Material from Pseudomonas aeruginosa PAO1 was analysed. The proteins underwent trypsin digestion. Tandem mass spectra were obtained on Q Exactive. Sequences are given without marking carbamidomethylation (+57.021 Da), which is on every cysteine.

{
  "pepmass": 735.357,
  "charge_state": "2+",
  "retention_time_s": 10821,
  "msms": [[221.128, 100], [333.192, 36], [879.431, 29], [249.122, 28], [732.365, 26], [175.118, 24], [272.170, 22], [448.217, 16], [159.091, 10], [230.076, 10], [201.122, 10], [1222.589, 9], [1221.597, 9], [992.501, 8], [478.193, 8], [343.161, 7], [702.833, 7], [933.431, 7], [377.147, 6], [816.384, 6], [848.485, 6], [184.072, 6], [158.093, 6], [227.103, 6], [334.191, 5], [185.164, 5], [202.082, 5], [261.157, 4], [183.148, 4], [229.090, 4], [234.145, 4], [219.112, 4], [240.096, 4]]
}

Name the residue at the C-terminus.
K (lysine).

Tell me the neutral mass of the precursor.
That works out to 1468.699 Da: (m/z − 1.00728) × 2.

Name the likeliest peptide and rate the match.
TFNDLFGNIDWK (very high)

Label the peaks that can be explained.
W immonium	159.091
ND-CO internal	202.082
a2	221.128
ND internal	230.076
b2	249.122
LF internal	261.157
y2	333.192
NDL internal	343.161
FND internal	377.147
y3	448.217
b4	478.193
y6	732.365
y7	879.431
y10	1221.597

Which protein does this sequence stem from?
Helicase ATP-binding domain-containing protein (PA2732, Q9I0B0), residues 918 to 929.

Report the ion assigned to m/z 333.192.
The m/z 333.192 peak is y2, meaning the last 2 residues (WK), charge 1+.